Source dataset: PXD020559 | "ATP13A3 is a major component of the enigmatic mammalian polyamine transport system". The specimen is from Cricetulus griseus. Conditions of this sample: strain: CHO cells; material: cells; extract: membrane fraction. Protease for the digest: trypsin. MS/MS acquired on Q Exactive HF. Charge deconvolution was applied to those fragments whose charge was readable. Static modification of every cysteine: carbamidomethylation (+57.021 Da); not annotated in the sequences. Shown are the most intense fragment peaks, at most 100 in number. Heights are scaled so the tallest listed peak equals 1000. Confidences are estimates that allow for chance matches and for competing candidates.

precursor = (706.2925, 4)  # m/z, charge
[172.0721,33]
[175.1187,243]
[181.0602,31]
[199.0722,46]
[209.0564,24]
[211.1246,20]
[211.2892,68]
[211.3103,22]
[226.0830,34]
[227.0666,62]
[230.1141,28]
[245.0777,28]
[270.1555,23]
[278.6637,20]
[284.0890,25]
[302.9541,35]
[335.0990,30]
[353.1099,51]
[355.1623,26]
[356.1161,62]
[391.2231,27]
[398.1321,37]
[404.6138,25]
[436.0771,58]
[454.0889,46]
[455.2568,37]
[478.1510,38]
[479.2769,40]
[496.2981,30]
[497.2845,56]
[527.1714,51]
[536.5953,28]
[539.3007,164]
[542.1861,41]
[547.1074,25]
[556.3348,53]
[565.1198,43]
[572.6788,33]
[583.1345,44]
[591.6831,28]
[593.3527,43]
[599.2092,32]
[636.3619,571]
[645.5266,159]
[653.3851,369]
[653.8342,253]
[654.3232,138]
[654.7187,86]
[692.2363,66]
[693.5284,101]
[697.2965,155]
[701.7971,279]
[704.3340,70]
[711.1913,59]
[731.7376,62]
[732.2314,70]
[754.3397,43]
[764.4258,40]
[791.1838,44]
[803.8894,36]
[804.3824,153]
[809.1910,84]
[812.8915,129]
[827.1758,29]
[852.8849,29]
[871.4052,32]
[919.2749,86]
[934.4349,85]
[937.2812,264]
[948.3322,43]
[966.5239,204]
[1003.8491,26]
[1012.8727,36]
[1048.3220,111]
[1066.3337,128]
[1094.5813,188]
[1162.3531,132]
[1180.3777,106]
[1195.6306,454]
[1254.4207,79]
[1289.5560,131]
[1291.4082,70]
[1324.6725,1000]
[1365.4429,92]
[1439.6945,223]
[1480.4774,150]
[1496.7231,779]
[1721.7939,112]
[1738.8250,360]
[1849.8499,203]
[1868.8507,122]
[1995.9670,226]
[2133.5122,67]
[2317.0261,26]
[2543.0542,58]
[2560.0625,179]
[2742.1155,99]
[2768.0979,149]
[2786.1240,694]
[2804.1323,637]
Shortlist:
1) EDGNEEDKENQGDETQGQQPPQRR with a calcium ion in place of two protons (+37.947 Da) (unlocalised), probability 90%
Neutral mass: 2821.141 Da
Ions assigned: 175.1187 = y1; 556.3348 = y4; 653.3851 = y5; 391.2231 = y6 2+; 455.2568 = y7 2+; 966.5239 = y8; 1094.5813 = y9; 1195.6306 = y10; 1324.6725 = y11; 1439.6945 = y12; 1496.7231 = y13; 812.8915 = y14 2+; 1738.8250 = y15; 934.4349 = y16 2+; 1995.9670 = y17; 704.3340 = y18 3+; 1289.5560 = y22 2+; 245.0777 = b2; 583.1345 = b5; 478.1510 = b8 2+; 692.2363 = b12 2+; 539.3007 = y4-NH3; 270.1555 = y4-NH3 2+; 636.3619 = y5-NH3; 764.4258 = y6-NH3; 653.8342 = y11-H2O 2+; 654.3232 = y11-NH3 2+; 803.8894 = y14-H2O 2+; 804.3824 = y14-NH3 2+; 1721.7939 = y15-NH3; 1849.8499 = y16-H2O; 2560.0625 = y22-H2O; 227.0666 = b2-H2O; 284.0890 = b3-H2O; 398.1321 = b4-H2O; 565.1198 = b5-H2O; 809.1910 = b7-H2O; 937.2812 = b8-H2O; 1066.3337 = b9-H2O; 1180.3777 = b10-H2O; 654.7187 = b11-H2O 2+; 1365.4429 = b12-H2O; 1480.4774 = b13-H2O; 948.3322 = b17-H2O 2+; 701.7971 = prec-H2O 4+; 172.0721 = internal-GN; 230.1141 = internal-TQ; 454.0889 = internal-DGNE[+37.9469]; 479.2769 = internal-PPQR